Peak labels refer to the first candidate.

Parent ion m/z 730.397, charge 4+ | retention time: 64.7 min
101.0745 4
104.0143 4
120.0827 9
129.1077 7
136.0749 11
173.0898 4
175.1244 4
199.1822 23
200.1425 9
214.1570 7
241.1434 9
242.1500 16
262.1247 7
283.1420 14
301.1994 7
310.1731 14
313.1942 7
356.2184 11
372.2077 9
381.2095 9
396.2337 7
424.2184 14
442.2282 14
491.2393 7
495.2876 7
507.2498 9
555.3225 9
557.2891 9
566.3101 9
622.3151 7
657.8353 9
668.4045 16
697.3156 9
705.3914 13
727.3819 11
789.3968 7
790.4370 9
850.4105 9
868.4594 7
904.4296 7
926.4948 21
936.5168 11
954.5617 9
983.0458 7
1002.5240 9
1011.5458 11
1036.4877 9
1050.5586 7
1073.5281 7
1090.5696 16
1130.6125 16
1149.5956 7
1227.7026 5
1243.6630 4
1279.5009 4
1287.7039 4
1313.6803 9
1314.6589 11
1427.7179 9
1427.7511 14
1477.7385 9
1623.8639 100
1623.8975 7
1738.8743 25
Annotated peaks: 136.07 (imm. Y); 199.18 (a2); 214.16 (internal QI-CO); 242.15 (internal QI); 310.17 (y2); 356.22 (b3); 381.21 (y3); 442.23 (internal LEAQ); 555.32 (b5); 668.40 (b6); 727.38 (y20+++); 926.49 (y16++); 936.52 (b10-H2O); 983.05 (y17++); 1002.52 (y18-H2O++); 1011.55 (y18++); 1090.57 (y20++); 1313.68 (y11); 1427.75 (y12); 1623.86 (y14); 1738.87 (y15)
Proposed peptide: LLEAQIATGGIIDPVNSHRVPNEIAYK
ID confidence: 99%
PTMs: none
Formula: C130H212N36O40
Theoretical neutral mass: 2917.5662 Da
Bonds covered: 13 of 26
Residues the ladder does not order: L1-E3, A4-Q5, T8-G9, P14-V15, S17-I24, Y26-K27

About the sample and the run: Species of origin: Cyprinus carpio. Recorded for this sample: material: skin mucus; treatment: Ichthyophthirius multifiliis exposure by cohabitation; time: 1 day post-exposure; group: exposed 1 day. Cleaved with trypsin. Mass spectrometer: TripleTOF 5600.